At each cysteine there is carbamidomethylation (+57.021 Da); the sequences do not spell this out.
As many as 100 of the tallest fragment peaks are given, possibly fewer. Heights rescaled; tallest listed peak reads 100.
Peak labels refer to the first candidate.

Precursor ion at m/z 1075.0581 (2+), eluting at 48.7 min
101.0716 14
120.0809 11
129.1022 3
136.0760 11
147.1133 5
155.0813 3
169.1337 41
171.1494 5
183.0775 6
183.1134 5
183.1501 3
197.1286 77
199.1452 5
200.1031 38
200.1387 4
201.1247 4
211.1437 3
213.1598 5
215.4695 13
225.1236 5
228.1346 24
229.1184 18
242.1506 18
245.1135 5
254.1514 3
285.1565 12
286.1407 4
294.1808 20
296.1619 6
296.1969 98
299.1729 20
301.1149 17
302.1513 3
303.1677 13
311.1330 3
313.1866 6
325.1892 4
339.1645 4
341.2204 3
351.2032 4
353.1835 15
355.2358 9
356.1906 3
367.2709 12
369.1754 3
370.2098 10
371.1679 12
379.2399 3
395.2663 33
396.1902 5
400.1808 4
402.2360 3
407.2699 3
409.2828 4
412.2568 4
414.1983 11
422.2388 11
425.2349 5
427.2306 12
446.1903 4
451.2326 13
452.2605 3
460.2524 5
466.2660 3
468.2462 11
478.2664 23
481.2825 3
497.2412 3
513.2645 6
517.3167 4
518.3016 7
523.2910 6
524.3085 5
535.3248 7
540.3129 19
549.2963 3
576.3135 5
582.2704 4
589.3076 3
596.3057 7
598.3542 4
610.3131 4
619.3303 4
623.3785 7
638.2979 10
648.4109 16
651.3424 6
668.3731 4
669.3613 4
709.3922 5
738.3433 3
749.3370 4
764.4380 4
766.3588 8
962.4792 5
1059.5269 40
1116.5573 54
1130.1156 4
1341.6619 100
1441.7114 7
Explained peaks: y1 at 147.11; y2 at 294.18; y4 at 478.27; y5 at 638.30; y6 at 766.36; y8 at 962.48; y9 at 1059.53; y10 at 1116.56; y12 at 1341.66; b2 at 229.12; b3 at 286.14; b4 at 414.20; b6 at 610.31; b7 at 709.39; y1-H2O at 129.10; y4-H2O at 460.25; y6-NH3 at 749.34; b4-H2O at 396.19; a2 at 201.12; internal PVV at 296.20; internal DGQ at 301.11; internal QPV at 325.19; internal GPPV at 351.20; internal PVVV at 395.27; internal PPVQ at 422.24; internal PQGPPV at 576.31; internal PPVQC at 582.27; Imm-Q at 101.07; Imm-F at 120.08
Sequences that fit:
#1 LDGQPVVVPQGPPVQCPSFK (very strong)
Mods: only the fixed ones
Monoisotopic mass: 2148.1038 Da
Error: -1.0 ppm
Intensity explained: 46%
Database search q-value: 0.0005
Taxon: Mus musculus
Observed mass: 2148.102 Da
Termini: one end was not made by the enzyme

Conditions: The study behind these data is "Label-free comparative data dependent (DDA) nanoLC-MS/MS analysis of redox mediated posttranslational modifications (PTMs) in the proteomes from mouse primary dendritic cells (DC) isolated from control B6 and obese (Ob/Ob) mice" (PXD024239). Species: Mus musculus. The study asks whether obesity and type 2 diabetes-like metabolic conditions increase glycation, glycoxidation and carbonylation of proteins in antigen presenting cells. Dendritic cells were isolated from leptin-deficient Ob/Ob mice and age-matched C57BL/6 controls in biological triplicates, and label-free bottom-up proteomics mapped redox-mediated post-translational modifications. Proteolysis: trypsin. Mass spectrometer used: Q Exactive HF.